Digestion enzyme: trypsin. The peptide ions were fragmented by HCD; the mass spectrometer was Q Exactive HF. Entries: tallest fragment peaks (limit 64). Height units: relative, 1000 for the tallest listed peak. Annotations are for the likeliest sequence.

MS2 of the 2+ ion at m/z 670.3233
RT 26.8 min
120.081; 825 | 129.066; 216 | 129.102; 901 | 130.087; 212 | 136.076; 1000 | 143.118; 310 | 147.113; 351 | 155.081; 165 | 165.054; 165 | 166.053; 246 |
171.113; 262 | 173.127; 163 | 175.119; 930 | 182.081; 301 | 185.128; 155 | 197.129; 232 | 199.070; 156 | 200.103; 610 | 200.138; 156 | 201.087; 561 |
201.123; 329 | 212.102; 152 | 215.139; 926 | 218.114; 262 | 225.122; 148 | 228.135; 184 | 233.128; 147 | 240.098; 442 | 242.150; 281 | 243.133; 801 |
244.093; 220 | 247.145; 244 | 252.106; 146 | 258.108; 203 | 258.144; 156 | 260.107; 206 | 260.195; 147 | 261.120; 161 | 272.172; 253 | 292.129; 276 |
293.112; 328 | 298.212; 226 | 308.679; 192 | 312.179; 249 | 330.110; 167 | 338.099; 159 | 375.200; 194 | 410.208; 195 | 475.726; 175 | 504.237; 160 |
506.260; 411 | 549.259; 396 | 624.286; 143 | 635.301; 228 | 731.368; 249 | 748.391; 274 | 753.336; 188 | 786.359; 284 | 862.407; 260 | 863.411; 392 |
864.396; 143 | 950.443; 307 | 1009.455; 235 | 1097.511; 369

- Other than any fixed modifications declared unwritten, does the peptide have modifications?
  No, nothing to report.

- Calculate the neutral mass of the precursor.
  1338.632 Da [(m/z − 1.00728) × 2].

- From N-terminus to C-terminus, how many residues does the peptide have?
  11 residues.

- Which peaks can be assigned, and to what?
  175.12,y1
312.18,y2
506.26,y4
635.30,y5
748.39,y6
863.41,y7
950.44,y8
475.73,y8^2+
1097.51,y9
549.26,y9^2+
243.13,b2
225.12,b2-H2O
215.14,a2
120.08,imm F

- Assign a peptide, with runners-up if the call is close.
  1. IEFSDLEGHHR: almost certain

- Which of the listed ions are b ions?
  b2.

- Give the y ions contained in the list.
  y1, y2, y4, y5, y6, y7, y8 and y9.

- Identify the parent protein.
  Low-density lipoprotein receptor-related protein 2 (Lrp2, A2ARV4), residues 3391 to 3401.

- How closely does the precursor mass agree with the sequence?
  The error is +0.3 ppm relative to the theoretical m/z of 670.3231.